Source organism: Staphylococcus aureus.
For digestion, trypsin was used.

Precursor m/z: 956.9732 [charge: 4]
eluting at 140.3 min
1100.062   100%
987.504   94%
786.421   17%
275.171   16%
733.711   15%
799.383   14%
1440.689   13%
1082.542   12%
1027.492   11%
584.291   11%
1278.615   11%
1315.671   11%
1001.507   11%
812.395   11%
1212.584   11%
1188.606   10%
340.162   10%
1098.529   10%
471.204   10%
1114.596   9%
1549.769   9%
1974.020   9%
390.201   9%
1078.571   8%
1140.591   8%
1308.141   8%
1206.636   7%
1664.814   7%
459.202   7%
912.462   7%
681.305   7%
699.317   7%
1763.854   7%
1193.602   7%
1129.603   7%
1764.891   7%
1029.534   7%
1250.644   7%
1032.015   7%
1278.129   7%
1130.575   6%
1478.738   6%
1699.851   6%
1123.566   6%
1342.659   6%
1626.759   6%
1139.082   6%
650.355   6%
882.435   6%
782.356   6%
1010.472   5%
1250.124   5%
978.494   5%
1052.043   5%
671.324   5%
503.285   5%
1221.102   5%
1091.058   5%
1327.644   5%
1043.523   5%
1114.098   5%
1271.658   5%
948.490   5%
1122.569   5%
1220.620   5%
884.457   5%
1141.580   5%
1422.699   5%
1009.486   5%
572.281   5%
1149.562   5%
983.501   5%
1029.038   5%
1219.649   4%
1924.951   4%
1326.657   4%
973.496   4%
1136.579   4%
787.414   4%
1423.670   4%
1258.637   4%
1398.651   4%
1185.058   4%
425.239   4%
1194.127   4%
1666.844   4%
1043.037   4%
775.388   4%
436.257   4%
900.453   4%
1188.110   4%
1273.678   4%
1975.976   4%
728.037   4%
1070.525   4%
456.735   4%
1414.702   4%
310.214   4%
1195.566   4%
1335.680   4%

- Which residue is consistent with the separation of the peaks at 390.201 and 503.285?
  The difference is 113.084, which corresponds to leucine or isoleucine (L/I), residue mass 113.084.

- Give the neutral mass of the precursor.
  Take the m/z, subtract 1.00728, multiply what remains by 4, and you get 3823.864 Da.

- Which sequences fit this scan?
  1) EVPQNMLSQLADGGWPQPIVDAYGEKGGTPWLDQK	0.99

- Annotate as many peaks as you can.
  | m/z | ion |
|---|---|
| 275.171 | y2 |
| 310.214 | internal PIV |
| 340.162 | internal PQN |
| 390.201 | y3 |
| 425.239 | internal PIVD |
| 436.257 | internal PQPI |
| 471.204 | internal PQNM |
| 503.285 | y4 |
| 584.291 | internal PQNML |
| 650.355 | internal PQPIVD |
| 671.324 | a6 |
| 681.305 | b6-H2O |
| 699.317 | b6 |
| 733.711 | y20^3+ |
| 775.388 | y14^2+ |
| 786.421 | y6 |
| 812.395 | b7 |
| 882.435 | y16^2+ |
| 978.494 | y18-H2O^2+ |
| 983.501 | y9-H2O |
| 987.504 | y18^2+ |
| 1001.507 | y9 |
| 1009.486 | b9-H2O |
| 1010.472 | b9-NH3 |
| 1027.492 | b9 |
| 1043.037 | y19-NH3^2+ |
| 1091.058 | y20-H2O^2+ |
| 1100.062 | y20^2+ |
| 1122.569 | b10-H2O |
| 1123.566 | b10-NH3 |
| 1129.603 | y10 |
| 1140.591 | b10 |
| 1193.602 | b11-H2O |
| 1250.124 | y23^2+ |
| 1258.637 | y11 |
| 1315.671 | y12 |
| 1326.657 | b12 |
| 1423.670 | b14-NH3 |
| 1440.689 | b14 |
| 1478.738 | y13 |
| 1549.769 | y14 |
| 1626.759 | b15 |
| 1664.814 | y15 |
| 1763.854 | y16 |
| 1974.020 | y18 |

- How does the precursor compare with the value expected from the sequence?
  Computed m/z 956.9702, giving +3.2 ppm error.

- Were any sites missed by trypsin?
  The count is 1, after K26.

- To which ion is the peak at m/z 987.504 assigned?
  The ion y18^2+ accounts for m/z 987.504: the last 18 residues (PIVDAYGEKGGTPWLDQK), charge 2+.